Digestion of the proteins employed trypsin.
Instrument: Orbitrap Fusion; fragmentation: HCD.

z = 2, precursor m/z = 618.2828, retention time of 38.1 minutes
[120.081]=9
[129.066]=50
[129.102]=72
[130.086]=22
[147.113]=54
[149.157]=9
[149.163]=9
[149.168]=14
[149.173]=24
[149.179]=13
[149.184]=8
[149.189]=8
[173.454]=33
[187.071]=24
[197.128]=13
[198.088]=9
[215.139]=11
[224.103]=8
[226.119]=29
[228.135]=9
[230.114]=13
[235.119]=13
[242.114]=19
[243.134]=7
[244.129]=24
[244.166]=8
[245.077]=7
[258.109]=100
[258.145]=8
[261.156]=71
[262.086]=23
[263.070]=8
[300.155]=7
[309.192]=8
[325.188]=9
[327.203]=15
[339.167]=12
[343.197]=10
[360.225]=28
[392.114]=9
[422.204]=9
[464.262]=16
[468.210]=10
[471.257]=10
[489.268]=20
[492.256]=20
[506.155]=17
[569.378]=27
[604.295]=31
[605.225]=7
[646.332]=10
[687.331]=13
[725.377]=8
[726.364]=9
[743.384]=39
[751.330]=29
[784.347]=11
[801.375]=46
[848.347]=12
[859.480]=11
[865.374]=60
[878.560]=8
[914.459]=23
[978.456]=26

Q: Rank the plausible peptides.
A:
1) AGELNM[Oxidation]DEVNK 0.99

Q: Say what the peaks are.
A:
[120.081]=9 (none)
[129.066]=50 (b2)
[129.102]=72 (y1-H2O)
[130.086]=22 (y1-NH3)
[147.113]=54 (y1)
[149.157]=9 (none)
[149.163]=9 (none)
[149.168]=14 (none)
[149.173]=24 (none)
[149.179]=13 (none)
[149.184]=8 (none)
[149.189]=8 (none)
[173.454]=33 (none)
[187.071]=24 (internal GE)
[197.128]=13 (none)
[198.088]=9 (none)
[215.139]=11 (internal EL-CO)
[224.103]=8 (none)
[226.119]=29 (none)
[228.135]=9 (internal LN)
[230.114]=13 (a3)
[235.119]=13 (none)
[242.114]=19 (none)
[243.134]=7 (internal EL)
[244.129]=24 (y2-NH3)
[244.166]=8 (none)
[245.077]=7 (internal DE)
[258.109]=100 (b3)
[258.145]=8 (none)
[261.156]=71 (y2)
[262.086]=23 (internal NM[Oxidation])
[263.070]=8 (internal M[Oxidation]D)
[300.155]=7 (internal GEL)
[309.192]=8 (none)
[325.188]=9 (none)
[327.203]=15 (none)
[339.167]=12 (none)
[343.197]=10 (y3-NH3)
[360.225]=28 (y3)
[392.114]=9 (internal M[Oxidation]DE)
[422.204]=9 (none)
[464.262]=16 (none)
[468.210]=10 (b5-NH3)
[471.257]=10 (y4-H2O)
[489.268]=20 (y4)
[492.256]=20 (none)
[506.155]=17 (internal NM[Oxidation]DE)
[569.378]=27 (none)
[604.295]=31 (y5)
[605.225]=7 (none)
[646.332]=10 (none)
[687.331]=13 (y6-CH4SO)
[725.377]=8 (none)
[726.364]=9 (none)
[743.384]=39 (none)
[751.330]=29 (y6)
[784.347]=11 (none)
[801.375]=46 (y7-CH4SO)
[848.347]=12 (y7-NH3)
[859.480]=11 (none)
[865.374]=60 (y7)
[878.560]=8 (none)
[914.459]=23 (y8-CH4SO)
[978.456]=26 (y8)

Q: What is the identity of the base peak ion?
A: What appears at m/z 258.109 is b3, namely the first 3 residues (AGE), charge 1+.

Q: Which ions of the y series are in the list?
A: y1, y2, y3, y4, y5, y6, y7 and y8.

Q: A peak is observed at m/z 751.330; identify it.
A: The peak at m/z 751.330 belongs to y6, i.e. the last 6 residues (MDEVNK), charge 1+.